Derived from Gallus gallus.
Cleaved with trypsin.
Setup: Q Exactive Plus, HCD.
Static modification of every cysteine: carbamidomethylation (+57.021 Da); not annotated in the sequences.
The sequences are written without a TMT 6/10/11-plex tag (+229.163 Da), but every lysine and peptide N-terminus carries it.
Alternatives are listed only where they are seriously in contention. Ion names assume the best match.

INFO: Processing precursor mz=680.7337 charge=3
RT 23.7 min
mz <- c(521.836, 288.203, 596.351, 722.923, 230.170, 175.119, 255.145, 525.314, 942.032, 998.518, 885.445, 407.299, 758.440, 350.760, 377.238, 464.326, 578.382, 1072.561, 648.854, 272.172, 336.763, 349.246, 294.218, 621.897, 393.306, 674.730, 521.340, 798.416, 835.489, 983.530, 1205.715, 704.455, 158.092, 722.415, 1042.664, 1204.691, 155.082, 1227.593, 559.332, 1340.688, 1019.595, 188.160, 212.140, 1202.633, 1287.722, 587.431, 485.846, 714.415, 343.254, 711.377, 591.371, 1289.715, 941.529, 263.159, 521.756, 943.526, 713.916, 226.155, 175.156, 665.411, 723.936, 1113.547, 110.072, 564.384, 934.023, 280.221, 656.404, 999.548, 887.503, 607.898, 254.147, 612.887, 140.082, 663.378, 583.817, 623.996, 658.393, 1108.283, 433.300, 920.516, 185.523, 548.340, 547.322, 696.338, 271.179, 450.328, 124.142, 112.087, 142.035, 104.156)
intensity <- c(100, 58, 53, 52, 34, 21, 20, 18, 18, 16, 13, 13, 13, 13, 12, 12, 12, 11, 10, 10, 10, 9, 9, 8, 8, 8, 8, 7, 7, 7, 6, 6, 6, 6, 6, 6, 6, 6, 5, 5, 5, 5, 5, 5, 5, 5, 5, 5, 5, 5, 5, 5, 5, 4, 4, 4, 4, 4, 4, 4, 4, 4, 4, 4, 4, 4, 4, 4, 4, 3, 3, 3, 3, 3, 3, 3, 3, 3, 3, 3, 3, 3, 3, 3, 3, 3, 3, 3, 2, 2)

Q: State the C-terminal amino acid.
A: R (arginine).

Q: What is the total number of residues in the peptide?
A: It contains 15 residues.

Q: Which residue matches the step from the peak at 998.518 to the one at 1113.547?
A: The spacing of 115.029 matches aspartate (D), whose residue mass is 115.027.

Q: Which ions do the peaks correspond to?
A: 175.119 is y1, 272.172 is y2, 525.314 is y5, 263.159 is y5++, 596.351 is y6, 711.377 is y7, 798.416 is y8, 885.445 is y9, 998.518 is y10, 1113.547 is y11, 1227.593 is y12, 1340.688 is y13, 587.431 is b1, 294.218 is b1++, 350.760 is b2++, 407.299 is b3++, 464.326 is b4++, 1042.664 is b5, 521.836 is b5++, 578.382 is b6++, 621.897 is b7++, 665.411 is b8++, 722.923 is b9++, 758.440 is b10++, 835.489 is b12++, 158.092 is y1-NH3, 255.145 is y2-NH3, 612.887 is b7-H2O++, 656.404 is b8-H2O++, 713.916 is b9-H2O++, 714.415 is b9-NH3++, 674.730 is p-H2O+++, 155.082 is internal-PG, 254.147 is internal-PGV, 112.087 is immonium R-NH3, 230.170 is intact tag

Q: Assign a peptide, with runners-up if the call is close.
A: KILNDLSSDAPGVPR
How sure: 99%
Also possible: none

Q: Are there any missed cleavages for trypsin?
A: n = 1; after K1.

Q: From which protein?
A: cAMP response element-binding protein (CREB1, Q7SX83), residues 122 to 136.